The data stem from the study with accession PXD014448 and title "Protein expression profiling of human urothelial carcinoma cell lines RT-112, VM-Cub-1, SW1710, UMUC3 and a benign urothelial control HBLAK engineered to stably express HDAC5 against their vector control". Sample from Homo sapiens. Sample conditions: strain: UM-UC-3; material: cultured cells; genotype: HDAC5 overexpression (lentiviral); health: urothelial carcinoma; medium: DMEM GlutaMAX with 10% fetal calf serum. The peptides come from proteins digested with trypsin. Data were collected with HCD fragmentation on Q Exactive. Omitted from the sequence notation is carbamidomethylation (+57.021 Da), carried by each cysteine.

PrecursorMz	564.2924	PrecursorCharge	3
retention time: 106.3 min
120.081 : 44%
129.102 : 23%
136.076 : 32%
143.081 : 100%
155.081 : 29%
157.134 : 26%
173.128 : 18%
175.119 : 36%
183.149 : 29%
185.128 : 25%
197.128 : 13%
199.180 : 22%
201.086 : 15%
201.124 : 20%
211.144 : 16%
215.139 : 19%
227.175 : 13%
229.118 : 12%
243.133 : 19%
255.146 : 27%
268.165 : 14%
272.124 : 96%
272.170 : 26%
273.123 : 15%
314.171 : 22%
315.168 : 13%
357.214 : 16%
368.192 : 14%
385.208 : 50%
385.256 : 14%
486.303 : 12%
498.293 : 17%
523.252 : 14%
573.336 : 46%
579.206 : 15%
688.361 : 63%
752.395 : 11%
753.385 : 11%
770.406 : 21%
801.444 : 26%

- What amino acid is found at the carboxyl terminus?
  Arginine, symbol R.

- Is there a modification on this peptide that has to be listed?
  No, none to report.

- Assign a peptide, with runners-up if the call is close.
  1. DGENYVVLLDSTLPR (99%)

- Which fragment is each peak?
  688.361 (y6) | 573.336 (y5) | 175.119 (y1) | 136.076 (immonium Y) | 255.146 (y2-NH3) | 801.444 (y7) | 272.170 (y2) | 498.293 (y9-H2O²⁺) | 579.206 (b5) | 385.256 (y3) | 486.303 (y4)

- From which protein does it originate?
  BOS complex subunit NOMO1 (NOMO1, Q15155), residues 1106 to 1120; number of other genes with the same peptide: 2.

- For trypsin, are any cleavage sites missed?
  Count: 0.